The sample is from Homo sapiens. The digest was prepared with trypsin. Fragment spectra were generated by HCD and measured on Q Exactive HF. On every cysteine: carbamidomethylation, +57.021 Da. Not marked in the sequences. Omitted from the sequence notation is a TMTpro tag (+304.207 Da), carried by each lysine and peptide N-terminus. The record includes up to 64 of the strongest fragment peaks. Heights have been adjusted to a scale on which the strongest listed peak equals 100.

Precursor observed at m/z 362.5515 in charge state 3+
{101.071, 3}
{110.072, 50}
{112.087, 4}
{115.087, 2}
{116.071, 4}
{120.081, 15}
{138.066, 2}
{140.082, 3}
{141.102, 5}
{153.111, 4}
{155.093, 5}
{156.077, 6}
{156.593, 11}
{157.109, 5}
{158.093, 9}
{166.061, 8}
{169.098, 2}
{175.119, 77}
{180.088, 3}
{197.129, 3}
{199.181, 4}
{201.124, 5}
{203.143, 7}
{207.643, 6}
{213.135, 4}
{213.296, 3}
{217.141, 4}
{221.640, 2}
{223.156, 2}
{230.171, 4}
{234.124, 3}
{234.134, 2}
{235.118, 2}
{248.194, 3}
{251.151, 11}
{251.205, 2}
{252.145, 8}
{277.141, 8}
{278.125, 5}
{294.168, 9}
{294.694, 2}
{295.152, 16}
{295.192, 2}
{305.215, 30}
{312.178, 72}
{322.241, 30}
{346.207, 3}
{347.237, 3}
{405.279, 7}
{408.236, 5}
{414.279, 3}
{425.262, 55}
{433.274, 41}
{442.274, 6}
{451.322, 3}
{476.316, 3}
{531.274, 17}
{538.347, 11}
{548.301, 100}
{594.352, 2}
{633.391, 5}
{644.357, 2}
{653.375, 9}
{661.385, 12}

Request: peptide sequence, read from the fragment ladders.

For the precursor at m/z 362.5515 in charge state 3+, the neutral mass is 1084.633 Da.

The y ions, taken from the C-terminus, build up from water plus a proton (19.018):
y1 175.119: +156.101 = R
y2 312.178: +137.059 = H
y3 425.262: +113.084 = L/I
y4 538.347: +113.085 = L/I
y5 653.375: +115.028 = D
From the final y ion to the full peptide (MH+): 432.26 = maybe Q, or A + G, after taking off the terminal +304.21; order not shown

b ladder (N-terminus first), start = proton (1.007):
b? 433.274: +432.267 = maybe Q, or A + G, after taking off the terminal +304.21; order not shown
b? 548.301: +115.027 = D
b? 661.385: +113.084 = L/I
Interval from the last b ion to the full peptide (MH+ less H2O): 406.24 = an open gap

From these steps alone: (432.267 Da)DLLHR. L = Leu or Ile.

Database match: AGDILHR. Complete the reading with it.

Gap 432.267 -> [TMTpro]-AG (432.266)
Calculated mass 1084.631 Da; observed 1084.633 Da.

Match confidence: secure, 98%
Peak labels:
175.119 y1
312.178 y2
156.593 y2^2
425.262 y3
213.135 y3^2
538.347 y4
653.375 y5
433.274 b2
548.301 b3
661.385 b4
157.109 y1-H2O
158.093 y1-NH3
294.168 y2-H2O
295.152 y2-NH3
408.236 y3-NH3
405.279 a2
633.391 a4
223.156 internal LH-CO
251.151 internal LH
110.072 immonium H
112.087 immonium R-NH3
305.215 cleaved tag